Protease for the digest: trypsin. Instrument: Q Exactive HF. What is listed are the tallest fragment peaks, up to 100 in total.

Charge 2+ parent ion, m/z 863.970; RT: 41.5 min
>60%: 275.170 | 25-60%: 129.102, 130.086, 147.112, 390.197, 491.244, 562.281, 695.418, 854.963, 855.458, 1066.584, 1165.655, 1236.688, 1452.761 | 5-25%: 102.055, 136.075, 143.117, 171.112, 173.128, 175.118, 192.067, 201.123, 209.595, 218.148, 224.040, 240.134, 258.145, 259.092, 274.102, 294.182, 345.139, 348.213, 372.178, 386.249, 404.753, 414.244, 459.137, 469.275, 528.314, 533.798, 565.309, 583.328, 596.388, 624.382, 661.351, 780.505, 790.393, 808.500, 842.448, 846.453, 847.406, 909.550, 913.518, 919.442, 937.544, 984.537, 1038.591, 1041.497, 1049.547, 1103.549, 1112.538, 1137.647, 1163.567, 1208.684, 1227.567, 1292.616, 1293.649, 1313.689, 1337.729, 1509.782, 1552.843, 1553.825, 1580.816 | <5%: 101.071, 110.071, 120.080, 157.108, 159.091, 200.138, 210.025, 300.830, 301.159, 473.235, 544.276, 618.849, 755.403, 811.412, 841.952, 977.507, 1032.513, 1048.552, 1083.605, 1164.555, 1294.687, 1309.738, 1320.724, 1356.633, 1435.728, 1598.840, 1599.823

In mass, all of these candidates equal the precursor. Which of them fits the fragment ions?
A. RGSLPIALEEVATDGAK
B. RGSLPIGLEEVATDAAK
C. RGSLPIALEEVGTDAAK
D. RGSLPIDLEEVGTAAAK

Answer: A, RGSLPIALEEVATDGAK.

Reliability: near certain
Fragment matches: 147.112 [y1+]; 218.148 [y2+]; 275.170 [y3+]; 390.197 [y4+]; 491.244 [y5+]; 562.281 [y6+]; 661.351 [y7+]; 790.393 [y8+]; 919.442 [y9+]; 1032.513 [y10+]; 1103.549 [y11+]; 1313.689 [y13+]; 301.159 [b3+]; 414.244 [b4+]; 624.382 [b6+]; 695.418 [b7+]; 808.500 [b8+]; 404.753 [b8++]; 937.544 [b9+]; 469.275 [b9++]; 1066.584 [b10+]; 533.798 [b10++]; 1165.655 [b11+]; 583.328 [b11++]; 1236.688 [b12+]; 618.849 [b12++]; 1337.729 [b13+]; 1452.761 [b14+]; 1509.782 [b15+]; 755.403 [b15++]; 1580.816 [b16+]; 129.102 [y1-H2O+]; 130.086 [y1-NH3+]; 200.138 [y2-H2O+]; 201.123 [y2-NH3+]; 258.145 [y3-NH3+]; 473.235 [y5-H2O+]; 544.276 [y6-H2O+]; 1049.547 [b10-NH3+]; 1320.724 [b13-NH3+]; 1435.728 [b14-NH3+]; 386.249 [a4+]; 596.388 [a6+]; 780.505 [a8+]; 909.550 [a9+]; 1038.591 [a10+]; 1309.738 [a13+]; 854.963 [parent-H2O++]; 855.458 [parent-NH3++]; 143.117 [int(VA-CO)]; 171.112 [int(VA)]; 259.092 [int(EE)]; 274.102 [int(TDG)]; 345.139 [int(ATDG)]; 102.055 [E immonium]